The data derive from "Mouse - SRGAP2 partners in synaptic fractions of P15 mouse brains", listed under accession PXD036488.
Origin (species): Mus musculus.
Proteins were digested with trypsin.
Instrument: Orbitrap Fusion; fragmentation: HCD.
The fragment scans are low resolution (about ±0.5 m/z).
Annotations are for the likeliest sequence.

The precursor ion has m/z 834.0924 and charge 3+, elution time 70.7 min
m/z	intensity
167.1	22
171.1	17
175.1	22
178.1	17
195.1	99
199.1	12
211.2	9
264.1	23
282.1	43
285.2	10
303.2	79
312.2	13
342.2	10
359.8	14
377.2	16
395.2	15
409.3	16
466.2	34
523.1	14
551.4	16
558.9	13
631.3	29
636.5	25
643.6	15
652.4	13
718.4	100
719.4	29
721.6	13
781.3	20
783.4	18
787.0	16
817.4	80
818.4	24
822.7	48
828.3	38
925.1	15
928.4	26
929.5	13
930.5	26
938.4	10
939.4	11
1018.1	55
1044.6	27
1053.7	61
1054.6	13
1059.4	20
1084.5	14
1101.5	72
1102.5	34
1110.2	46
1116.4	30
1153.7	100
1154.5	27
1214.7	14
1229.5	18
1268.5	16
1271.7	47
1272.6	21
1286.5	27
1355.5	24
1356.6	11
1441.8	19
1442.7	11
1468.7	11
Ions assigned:
  175.1 y1 +R
  303.2 y2 +K
  631.3 y6
  718.4 y7 +S
  359.8 y7++
  817.4 y8 +V
  409.3 y8++
  930.5 y9 +L
  1044.6 y10 +N
  1101.5 y11 +G
  551.4 y11++
  1214.7 y12 +L
  1271.7 y13 +G
  636.5 y13++
  1441.8 y15 +GL
  721.6 y15++
  787.0 y16++ +M
  925.1 y18++ +EF
  1018.1 y20++ +GE
  1053.7 y21++ +A
  1110.2 y22++ +L
  1153.7 y23++ +S
  195.1 b2 +GH
  282.1 b3 +S
  395.2 b4 +L
  466.2 b5 +A
  652.4 b7 +GE
  781.3 b8 +E
  928.4 b9 +F
  1059.4 b10 +M
  1116.4 b11 +G
  558.9 b11++
  1229.5 b12 +L
  1286.5 b13 +G
  285.2 y2-H2O
  264.1 b3-H2O
  377.2 b4-H2O
  1268.5 b13-H2O
  167.1 a2
  523.1 b6 or y10++
  828.3 prec-H2O+++
  719.4 y7 isotope
  818.4 y8 isotope
  929.5 b9 isotope
  1102.5 y11 isotope
  1272.6 y13 isotope
  1442.7 y15 isotope
Leading candidate: GHSLAGEEFMGLGLGNLVSGGVDKR - 0.99
Elemental formula: C107H174N32O35S | Matched intensity: 84% | Species: Mus musculus | Observed mass: 2499.255 Da | Order taken from the database: G1-H2, G6-E7, G20-D23